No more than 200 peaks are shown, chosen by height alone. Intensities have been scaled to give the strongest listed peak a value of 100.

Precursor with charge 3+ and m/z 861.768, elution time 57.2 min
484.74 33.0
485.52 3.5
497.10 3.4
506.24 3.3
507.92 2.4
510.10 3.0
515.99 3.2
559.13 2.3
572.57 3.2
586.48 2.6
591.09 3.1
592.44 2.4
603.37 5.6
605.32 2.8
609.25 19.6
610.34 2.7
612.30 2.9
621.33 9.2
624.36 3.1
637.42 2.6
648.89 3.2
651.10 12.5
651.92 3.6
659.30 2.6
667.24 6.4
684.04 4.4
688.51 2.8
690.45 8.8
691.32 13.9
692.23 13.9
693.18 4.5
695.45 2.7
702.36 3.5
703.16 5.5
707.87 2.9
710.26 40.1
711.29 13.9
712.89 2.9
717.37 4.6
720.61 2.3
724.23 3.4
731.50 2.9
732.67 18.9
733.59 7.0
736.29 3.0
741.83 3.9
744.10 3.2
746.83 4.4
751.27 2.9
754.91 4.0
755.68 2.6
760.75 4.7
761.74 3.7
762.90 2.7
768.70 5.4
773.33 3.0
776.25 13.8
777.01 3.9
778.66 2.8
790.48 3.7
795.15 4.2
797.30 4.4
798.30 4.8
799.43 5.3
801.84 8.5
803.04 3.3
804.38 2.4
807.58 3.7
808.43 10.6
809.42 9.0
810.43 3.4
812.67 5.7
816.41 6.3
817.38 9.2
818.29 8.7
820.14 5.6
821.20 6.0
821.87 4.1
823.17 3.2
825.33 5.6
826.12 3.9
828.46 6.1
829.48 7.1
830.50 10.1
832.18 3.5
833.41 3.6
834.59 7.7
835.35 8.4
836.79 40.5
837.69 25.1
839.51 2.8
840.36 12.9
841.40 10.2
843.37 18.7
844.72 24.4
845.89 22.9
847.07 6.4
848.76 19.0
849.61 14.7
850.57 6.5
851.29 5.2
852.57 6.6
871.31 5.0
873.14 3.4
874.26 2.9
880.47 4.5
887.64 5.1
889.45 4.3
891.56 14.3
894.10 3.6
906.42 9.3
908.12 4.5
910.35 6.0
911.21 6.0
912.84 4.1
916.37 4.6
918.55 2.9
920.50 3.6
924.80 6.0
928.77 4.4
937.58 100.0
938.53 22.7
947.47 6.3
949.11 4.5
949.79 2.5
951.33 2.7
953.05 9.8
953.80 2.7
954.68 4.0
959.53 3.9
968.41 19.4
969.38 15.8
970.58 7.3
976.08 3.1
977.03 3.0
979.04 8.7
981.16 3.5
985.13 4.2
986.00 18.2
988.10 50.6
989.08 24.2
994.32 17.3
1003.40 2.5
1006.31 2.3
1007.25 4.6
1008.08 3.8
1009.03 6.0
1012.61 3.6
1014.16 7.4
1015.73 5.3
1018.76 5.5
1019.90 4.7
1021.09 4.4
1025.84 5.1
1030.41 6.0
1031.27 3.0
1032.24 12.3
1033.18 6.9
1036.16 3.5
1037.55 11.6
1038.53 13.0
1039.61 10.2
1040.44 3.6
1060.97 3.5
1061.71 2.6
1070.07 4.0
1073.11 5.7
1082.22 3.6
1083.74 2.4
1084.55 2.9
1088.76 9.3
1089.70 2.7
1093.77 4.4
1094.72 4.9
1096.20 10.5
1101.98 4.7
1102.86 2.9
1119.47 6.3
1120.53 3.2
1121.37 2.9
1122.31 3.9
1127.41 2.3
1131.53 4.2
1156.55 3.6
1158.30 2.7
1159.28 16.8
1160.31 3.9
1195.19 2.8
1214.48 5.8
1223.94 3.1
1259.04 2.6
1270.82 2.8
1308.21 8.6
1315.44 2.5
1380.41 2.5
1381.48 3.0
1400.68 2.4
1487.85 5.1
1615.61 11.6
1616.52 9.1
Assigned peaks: 871.31: y(8)+; 968.41: y(9)+ +P; 484.74: y(9)++; 732.67: y(14)++; 776.25: y(15)++ +S; 840.36: y(16)++ +Q; 937.58: y(18)++ +PP; 988.10: y(19)++ +T; 1037.55: y(20)++ +V; 510.10: b(5)+; 609.25: b(6)+ +V; 710.26: b(7)+ +T; 1119.47: b(11)+; 1400.68: b(14)+ +PPS; 1615.61: b(16)+ +SQ; 808.43: b(16)++; 979.04: y(19)-H2O++; 610.34: b(6)+ isotope; 711.29: b(7)+ isotope; 1120.53: b(11)+ isotope; 1616.52: b(16)+ isotope
Rank 1: DSPPLVTPPQSPPSSQPPAMTQAPR (probable, 90%)
Modified residues: none
Chemical formula: C112H179N31O37S
Cleavages seen: 9 of 24
Observed mass: 2582.282 Da
Order not shown by the fragments: D1-L5, P12-S14, S15-Q16, P18-R25

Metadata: Digestion: trypsin. Fragmented by CID. Fragment masses are of low resolution, good to about 0.5 m/z.